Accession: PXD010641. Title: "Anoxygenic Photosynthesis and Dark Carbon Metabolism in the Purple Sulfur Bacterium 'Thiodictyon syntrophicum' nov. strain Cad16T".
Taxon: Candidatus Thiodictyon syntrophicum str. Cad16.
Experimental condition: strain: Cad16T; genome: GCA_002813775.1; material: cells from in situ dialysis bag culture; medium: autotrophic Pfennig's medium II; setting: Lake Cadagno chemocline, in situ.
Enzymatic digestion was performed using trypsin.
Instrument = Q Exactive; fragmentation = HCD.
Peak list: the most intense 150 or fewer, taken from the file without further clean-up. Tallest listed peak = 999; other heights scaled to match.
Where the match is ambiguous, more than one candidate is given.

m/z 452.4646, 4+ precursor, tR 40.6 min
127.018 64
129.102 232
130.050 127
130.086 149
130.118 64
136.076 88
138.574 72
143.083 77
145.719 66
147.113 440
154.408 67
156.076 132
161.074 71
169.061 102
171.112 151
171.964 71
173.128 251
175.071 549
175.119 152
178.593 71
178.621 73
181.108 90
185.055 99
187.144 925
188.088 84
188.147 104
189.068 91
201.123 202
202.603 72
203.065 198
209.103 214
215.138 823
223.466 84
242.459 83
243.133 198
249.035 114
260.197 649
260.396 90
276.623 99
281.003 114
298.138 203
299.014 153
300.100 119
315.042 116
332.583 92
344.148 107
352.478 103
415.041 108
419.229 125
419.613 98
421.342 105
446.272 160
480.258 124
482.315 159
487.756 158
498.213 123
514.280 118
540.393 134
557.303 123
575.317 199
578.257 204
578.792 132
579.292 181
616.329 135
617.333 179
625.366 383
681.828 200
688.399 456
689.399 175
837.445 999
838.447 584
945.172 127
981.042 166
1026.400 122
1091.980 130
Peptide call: DSLEGMEAHPDHVELK, probability 90%
Modified residues: none; Molecular formula: C76H119N21O28S; Calculated mass: 1805.8254 Da; Backbone bonds with an ion: 7 of 15; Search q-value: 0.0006; Protein: Phage tail protein (THSYN_15330, A0A2K8U9E4); Residues: 329-344; Protein's organism: Candidatus Thiodictyon; Measured neutral mass: 1805.829 Da
Ions assigned: 129.102 y1-H2O, 130.086 y1-NH3, 147.113 y1, 175.071 a2, 185.055 b2-H2O, 203.065 b2, 260.197 y2, 298.138 b3-H2O, 419.229 y7++, 487.756 y8++, 578.257 int PDHVE, 578.792 y10-H2O++, 579.292 y10-H2O++ iso1, 625.366 y5, 681.828 y12++, 837.445 y7, 838.447 y7 iso1